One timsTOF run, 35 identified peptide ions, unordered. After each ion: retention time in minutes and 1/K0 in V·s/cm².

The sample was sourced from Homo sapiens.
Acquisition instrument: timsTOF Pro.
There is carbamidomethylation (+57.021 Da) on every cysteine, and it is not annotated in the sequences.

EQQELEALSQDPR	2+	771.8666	43.0	1.025
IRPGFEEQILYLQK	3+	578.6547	62.4	0.891
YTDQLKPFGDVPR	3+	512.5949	48.2	0.832
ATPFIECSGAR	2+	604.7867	37.8	0.902
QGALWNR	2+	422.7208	30.5	0.765
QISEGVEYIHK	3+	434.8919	33.3	0.774
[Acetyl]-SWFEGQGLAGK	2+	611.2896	41.6	0.909
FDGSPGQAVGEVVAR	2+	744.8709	51.1	1.004
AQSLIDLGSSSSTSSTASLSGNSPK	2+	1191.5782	57.9	1.296
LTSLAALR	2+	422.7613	42.8	0.788
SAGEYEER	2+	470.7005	4.3	0.796
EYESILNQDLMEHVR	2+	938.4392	65.8	1.177
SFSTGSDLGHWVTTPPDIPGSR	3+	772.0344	71.2	0.922
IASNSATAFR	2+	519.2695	26.7	0.832
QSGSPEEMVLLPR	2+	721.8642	59.6	0.987
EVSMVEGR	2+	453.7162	24.2	0.805
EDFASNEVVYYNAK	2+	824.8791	51.3	1.074
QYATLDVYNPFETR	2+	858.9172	76.4	1.094
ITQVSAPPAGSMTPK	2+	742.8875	40.2	1.009
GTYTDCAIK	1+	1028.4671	25.6	1.300
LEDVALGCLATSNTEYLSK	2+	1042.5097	71.0	1.232
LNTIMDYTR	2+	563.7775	47.5	0.898
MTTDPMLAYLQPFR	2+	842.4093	90.6	1.062
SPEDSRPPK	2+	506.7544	1.3	0.822
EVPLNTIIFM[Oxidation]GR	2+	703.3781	72.9	0.997
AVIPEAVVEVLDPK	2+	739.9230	88.3	1.021
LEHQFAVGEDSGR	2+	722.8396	29.7	0.994
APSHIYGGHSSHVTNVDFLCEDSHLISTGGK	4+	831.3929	51.9	1.064
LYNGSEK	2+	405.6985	13.3	0.783
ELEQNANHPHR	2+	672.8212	1.2	0.945
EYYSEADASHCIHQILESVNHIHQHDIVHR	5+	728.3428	68.0	0.949
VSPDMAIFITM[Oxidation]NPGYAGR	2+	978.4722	75.3	1.155
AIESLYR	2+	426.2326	32.4	0.759
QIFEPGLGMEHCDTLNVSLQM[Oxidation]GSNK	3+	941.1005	69.0	1.025
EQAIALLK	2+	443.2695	46.1	0.833